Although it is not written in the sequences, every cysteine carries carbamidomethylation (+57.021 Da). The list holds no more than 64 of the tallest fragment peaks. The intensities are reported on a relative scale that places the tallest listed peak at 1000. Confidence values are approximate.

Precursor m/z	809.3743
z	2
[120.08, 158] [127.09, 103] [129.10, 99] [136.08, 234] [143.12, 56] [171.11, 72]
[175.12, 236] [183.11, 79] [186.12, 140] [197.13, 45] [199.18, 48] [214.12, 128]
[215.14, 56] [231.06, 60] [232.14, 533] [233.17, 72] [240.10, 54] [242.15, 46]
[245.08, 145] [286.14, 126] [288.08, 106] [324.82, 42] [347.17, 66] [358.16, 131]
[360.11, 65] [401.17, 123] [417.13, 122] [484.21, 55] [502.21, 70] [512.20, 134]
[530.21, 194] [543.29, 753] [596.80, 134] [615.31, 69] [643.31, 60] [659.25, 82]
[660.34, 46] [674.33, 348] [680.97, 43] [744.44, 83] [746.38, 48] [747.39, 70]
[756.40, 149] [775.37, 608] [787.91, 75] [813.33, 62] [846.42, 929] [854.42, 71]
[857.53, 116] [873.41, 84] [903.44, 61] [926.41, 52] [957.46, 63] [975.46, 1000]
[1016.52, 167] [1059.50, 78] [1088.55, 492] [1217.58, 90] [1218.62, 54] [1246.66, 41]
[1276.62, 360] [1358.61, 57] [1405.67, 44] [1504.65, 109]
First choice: IGDDELEATMPVDGR
Reliability: 0.99
Lower-ranked matches: none in contention
Formula: C66H108N18O27S | Calculated monoisotopic mass: 1616.7352 Da | Share of listed intensity explained: 67%
Peak identities: 143.12 a2, 171.11 b2, 175.12 y1, 197.13 PV internal, 231.06 DD internal, 232.14 y2, 245.08 DE internal, 286.14 b3, 288.08 GDD internal, 347.17 y3, 358.16 DEL internal, 360.11 DDE internal, 401.17 b4, 417.13 GDDE internal, 502.21 a5, 512.20 b5-H2O, 530.21 b5, 543.29 y5, 674.33 y6, 775.37 y7, 846.42 y8, 926.41 b9-H2O, 957.46 y9-H2O, 975.46 y9, 1088.55 y10, 1217.58 y11, 1504.65 y14

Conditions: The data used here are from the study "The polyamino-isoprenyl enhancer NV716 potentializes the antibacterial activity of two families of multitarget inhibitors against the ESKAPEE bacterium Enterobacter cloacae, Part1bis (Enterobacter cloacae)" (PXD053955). The sample was taken from Enterobacter cloacae. Recorded for this sample: strain: ATCC 23355; material: cell lysate; extract: streptavidin enrichment of click-labelled proteins. The proteins underwent trypsin digestion. Instrument for these spectra: Q Exactive Plus. Fragment m/z values are singly charged equivalents where a charge could be assigned, and as recorded otherwise.